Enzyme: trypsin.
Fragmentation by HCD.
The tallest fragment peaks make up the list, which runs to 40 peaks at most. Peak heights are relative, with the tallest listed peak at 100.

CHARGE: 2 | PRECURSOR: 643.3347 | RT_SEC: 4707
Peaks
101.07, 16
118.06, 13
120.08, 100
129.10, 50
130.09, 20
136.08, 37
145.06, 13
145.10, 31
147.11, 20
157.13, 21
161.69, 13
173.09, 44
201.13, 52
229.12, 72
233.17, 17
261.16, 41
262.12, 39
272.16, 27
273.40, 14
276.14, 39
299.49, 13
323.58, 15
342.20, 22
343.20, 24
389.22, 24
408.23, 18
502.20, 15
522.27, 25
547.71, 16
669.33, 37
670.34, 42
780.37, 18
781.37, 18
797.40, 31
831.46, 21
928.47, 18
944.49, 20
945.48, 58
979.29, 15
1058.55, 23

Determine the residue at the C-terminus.
K, lysine.

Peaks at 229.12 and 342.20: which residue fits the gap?
The gap equals 113.08 and corresponds to leucine or isoleucine (L/I), which has a residue mass of 113.08.

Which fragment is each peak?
[(147.11, "y1 +K"), (261.16, "y2 +N"), (408.23, "y3 +F"), (522.27, "y4 +N"), (669.33, "y5 +F"), (797.40, "y6 +Q"), (229.12, "b2 +LD"), (342.20, "b3 +I"), (129.10, "y1-H2O"), (130.09, "y1-NH3"), (780.37, "y6-NH3"), (201.13, "a2"), (389.22, "internal IFQ"), (101.07, "imm. Q"), (120.08, "imm. F")]

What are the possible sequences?
LDIFQFNFNK 99%

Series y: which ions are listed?
y1, y2, y3, y4, y5 and y6.